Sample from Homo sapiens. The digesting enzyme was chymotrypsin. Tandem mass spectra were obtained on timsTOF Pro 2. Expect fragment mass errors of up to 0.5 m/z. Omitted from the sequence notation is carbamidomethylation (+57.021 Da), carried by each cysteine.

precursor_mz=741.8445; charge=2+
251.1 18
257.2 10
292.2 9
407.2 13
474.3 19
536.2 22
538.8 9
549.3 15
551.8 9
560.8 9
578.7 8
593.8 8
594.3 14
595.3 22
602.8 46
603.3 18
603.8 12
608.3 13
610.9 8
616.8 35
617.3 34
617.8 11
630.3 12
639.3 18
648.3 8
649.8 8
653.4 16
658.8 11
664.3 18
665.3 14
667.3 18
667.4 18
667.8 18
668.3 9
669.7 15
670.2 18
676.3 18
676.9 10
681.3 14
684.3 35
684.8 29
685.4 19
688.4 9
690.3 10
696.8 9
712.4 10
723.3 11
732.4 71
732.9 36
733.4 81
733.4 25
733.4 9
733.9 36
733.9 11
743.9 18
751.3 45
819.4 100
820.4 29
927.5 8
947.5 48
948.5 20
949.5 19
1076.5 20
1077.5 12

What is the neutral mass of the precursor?
By the relation M = (m/z − 1.00728) × 2, M is 1481.674 Da.

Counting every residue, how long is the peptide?
It contains 12 residues.

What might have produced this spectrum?
  DYQEKSPREVTM 0.99

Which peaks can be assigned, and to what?
y6 = 732.4; y7 = 819.4; y8 = 947.5; y8^2 = 474.3; y9 = 1076.5; y9^2 = 538.8; y10^2 = 602.8; y11^2 = 684.3; b3 = 407.2; b4 = 536.2; b5 = 664.3; b6 = 751.3; b10^2 = 616.8; a6 = 723.3; y2 or a2 = 251.1; precursor-18^2 = 732.9; y7 iso1 = 820.4; y8 iso1 = 948.5; y9 iso1 = 1077.5

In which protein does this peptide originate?
Spectrin alpha chain, non-erythrocytic 1 (SPTAN1, Q13813), residues 977 to 988.

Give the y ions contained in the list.
y6, y7, y8, y9, y10 and y11.

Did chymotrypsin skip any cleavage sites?
Yes, 1: after Y2.

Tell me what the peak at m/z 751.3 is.
It is b6 at m/z 751.3: the first 6 residues (DYQEKS), charge 1+.